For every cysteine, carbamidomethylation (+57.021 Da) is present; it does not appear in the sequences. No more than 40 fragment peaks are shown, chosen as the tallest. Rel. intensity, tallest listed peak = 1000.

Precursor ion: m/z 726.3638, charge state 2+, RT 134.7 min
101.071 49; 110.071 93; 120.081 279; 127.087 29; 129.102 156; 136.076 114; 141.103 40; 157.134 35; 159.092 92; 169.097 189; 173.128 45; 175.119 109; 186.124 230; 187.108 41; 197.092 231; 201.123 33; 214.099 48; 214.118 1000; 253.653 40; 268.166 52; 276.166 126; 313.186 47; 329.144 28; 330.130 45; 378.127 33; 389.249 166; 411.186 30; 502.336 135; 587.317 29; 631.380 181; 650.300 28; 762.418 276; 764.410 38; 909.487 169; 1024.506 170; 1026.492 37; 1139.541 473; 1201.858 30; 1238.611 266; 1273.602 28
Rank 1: VNVDDFMEILTR
Posterior probability: 99%
Modified residues: none; Elemental formula: C63H102N16O21S; Bonds covered: 10 of 11; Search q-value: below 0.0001; Protein's organism: Nematostella vectensis; Measured neutral mass: 1450.713 Da
Labelled peaks: 120.08: imm(F); 175.12: y1; 186.12: a2; 197.09: b2-NH3; 214.12: b2; 276.17: y2; 313.19: b3; 329.14: internal NVD; 330.13: internal VDD; 378.13: internal DDF; 389.25: y3; 411.19: b4-NH3; 502.34: y4; 631.38: y5; 762.42: y6; 909.49: y7; 1024.51: y8; 1139.54: y9; 1238.61: y10

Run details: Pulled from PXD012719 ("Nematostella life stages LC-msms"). The sample derives from Nematostella vectensis. Proteins were subjected to digestion with trypsin. The instrument was Q Exactive, and the fragmentation method was HCD.